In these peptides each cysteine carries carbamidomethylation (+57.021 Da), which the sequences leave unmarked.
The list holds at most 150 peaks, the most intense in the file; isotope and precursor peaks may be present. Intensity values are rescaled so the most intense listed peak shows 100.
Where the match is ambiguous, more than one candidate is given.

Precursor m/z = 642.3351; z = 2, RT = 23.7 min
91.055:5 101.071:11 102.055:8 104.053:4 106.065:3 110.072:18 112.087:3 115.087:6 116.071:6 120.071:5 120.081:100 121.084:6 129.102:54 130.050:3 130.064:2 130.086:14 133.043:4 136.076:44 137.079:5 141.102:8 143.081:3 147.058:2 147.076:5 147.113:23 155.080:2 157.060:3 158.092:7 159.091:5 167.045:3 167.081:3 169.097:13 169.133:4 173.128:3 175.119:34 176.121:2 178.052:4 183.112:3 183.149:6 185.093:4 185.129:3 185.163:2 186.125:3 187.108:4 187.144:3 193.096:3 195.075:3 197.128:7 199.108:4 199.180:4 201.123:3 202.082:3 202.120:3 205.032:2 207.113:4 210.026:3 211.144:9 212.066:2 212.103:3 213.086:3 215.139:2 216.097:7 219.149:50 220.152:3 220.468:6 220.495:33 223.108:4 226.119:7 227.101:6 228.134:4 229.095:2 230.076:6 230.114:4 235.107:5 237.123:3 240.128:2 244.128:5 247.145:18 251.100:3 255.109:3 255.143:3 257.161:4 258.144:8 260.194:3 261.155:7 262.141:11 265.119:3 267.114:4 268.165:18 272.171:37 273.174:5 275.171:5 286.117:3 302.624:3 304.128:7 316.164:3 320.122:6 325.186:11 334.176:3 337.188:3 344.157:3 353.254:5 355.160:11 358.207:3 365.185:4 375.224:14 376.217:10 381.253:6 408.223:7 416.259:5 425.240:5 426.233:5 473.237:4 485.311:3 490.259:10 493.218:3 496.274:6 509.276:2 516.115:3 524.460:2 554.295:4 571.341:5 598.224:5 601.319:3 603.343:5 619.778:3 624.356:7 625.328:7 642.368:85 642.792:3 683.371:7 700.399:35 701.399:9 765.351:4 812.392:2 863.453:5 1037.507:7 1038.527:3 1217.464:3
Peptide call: VFSSYPLNTQK, confident, 99%
Modifications: none | Calculated monoisotopic mass: 1282.6558 Da | Error: -0.1 ppm | Explained intensity: 41% | Bond coverage: 9 of 10 | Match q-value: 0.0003 | Source protein: Coatomer subunit gamma (PF3D7_1145100, Q8IHR6) | Protein's organism: Plasmodium falciparum | Order taken from the database: V1-F2
Explained peaks: 147.113 y(1); 275.171 y(2); 376.217 y(3); 490.259 y(4); 603.343 y(5); 700.399 y(6); 863.453 y(7); 1037.507 y(9); 247.145 b(2); 334.176 b(3); 129.102 y(1)-H2O; 130.086 y(1)-NH3; 257.161 y(2)-H2O; 258.144 y(2)-NH3; 358.207 y(3)-H2O; 473.237 y(4)-NH3; 683.371 y(6)-NH3; 316.164 b(3)-H2O; 219.149 a(2); 325.186 internal PLN; 344.157 internal NTQ; 426.233 internal PLNT; 101.071 imm Q; 120.081 imm F; 136.076 imm Y; 121.084 imm F M+1; 137.079 imm Y M+1; 220.152 a(2) M+1; 701.399 y(6) M+1

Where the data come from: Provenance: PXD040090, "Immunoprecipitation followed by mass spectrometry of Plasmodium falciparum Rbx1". Sample: Plasmodium falciparum 3D7. The sample: genotype: episomal PfRbx1-myc expression; treatment: Myc-Trap immunoprecipitation; extract: anti-Myc immunoprecipitate eluate. The sample was digested using trypsin. Spectra were acquired by HCD fragmentation; the instrument was Q Exactive HF.